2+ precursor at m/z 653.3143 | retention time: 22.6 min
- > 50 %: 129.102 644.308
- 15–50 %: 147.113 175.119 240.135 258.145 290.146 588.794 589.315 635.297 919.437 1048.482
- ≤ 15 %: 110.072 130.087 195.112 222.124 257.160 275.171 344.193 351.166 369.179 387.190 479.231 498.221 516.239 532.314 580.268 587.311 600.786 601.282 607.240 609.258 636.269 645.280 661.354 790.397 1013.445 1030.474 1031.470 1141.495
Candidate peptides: {"REETEEEKQK": "fairly confident"}
Elemental formula: C52H88N16O23 | Error: -5.2 ppm | Precursor neutral mass: 1304.614 Da | Residues the ladder does not order: R1-T4, E7-K8
Peak labels: 644.308: precursor-18^2+; 129.102: y(1)-18; 147.113: y(1); 258.145: y(2)-17; 1031.470: b(8); 790.397: y(6); 387.190: y(6)-17^2+; 516.239: b(4); 661.354: y(5); 130.087: y(1)-17; 275.171: y(2); 1013.445: b(8)-18; 532.314: y(4); 645.280: b(5); 257.160: y(2)-18; 1141.495: b(9)-18; 498.221: b(4)-18; 580.268: b(9)^2+

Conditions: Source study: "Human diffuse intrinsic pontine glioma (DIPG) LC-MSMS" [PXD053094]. The biological source of the sample is Homo sapiens. Recorded for this sample: material: anti-Flag immunoprecipitate from whole-cell lysate; extract: Flag affinity pull-down, SDS-PAGE gel bands. Digested with trypsin. Setup: Q Exactive HF, HCD.